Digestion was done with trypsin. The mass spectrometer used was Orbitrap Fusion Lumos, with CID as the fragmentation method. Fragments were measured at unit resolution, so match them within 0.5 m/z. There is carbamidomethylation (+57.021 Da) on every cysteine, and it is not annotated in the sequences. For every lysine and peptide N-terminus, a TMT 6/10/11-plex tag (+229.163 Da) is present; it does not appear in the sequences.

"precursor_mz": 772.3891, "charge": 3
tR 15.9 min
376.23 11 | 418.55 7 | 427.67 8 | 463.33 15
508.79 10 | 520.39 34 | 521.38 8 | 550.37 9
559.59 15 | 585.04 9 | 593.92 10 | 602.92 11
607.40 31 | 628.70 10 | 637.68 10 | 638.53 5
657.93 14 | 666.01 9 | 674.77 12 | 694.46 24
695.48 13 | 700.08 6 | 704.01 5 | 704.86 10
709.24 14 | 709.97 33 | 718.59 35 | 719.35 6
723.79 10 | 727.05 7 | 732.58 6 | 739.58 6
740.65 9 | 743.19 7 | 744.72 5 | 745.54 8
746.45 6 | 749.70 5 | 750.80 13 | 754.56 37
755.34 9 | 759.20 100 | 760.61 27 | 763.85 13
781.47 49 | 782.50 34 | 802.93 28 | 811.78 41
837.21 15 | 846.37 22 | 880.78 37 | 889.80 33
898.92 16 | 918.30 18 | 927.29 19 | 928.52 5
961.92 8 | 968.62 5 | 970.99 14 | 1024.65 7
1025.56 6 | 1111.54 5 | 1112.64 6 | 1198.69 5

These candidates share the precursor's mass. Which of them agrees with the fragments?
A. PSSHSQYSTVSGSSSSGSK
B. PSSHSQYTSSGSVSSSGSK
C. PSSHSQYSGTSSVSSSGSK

Answer: B
Counting the matched b and y ions gives 14 for A, 19 for B and 14 for C.

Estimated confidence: very strong
Ion assignments: 376.23 is y1, 463.33 is y2, 520.39 is y3, 607.40 is y4, 694.46 is y5, 781.47 is y6, 1024.65 is y9, 1111.54 is y10, 1198.69 is y11, 508.79 is b7^2, 559.59 is b8^2, 602.92 is b9^2, 674.77 is b11^2, 718.59 is b12^2, 811.78 is b14^2, 927.29 is b17^2, 593.92 is b9-H2O^2, 666.01 is b11-H2O^2, 521.38 is y3 M+1, 695.48 is y5 M+1, 1025.56 is y9 M+1